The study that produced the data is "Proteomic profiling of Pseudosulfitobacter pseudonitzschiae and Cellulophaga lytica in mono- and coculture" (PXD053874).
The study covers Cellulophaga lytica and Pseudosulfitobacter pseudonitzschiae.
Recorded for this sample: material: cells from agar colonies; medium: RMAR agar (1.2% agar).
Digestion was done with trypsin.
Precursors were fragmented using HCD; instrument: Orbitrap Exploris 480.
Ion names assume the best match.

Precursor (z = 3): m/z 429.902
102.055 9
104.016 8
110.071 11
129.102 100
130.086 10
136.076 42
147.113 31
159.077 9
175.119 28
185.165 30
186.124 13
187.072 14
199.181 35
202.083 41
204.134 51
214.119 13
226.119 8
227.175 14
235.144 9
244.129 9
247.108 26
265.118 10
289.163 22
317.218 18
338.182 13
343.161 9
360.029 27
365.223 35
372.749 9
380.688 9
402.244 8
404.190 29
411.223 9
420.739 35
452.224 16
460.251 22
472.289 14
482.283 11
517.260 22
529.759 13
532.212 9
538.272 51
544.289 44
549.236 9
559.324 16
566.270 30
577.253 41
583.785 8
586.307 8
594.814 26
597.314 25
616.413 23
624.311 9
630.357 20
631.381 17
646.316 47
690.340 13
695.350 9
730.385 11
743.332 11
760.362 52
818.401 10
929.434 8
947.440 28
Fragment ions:
y1 +K	147.113
y5	577.253
y6 +L	690.340
y7 +Q	818.401
y8 +E	947.440
y9^2+ +K	538.272
y10^2+ +I	594.814
y1-H2O	129.102
y1-NH3	130.086
y2-H2O	244.129
y8-H2O	929.434
y9-NH3^2+	529.759
a2	185.165
imm. E	102.055
Best match: VIKEQLSNNDK [99%]
Calculated mass: 1286.6830 Da; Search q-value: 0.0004; From protein: ATP synthase subunit b (atpF, F0RHV3); Species: Cellulophaga lytica; Stretches of unproven order: S7-D10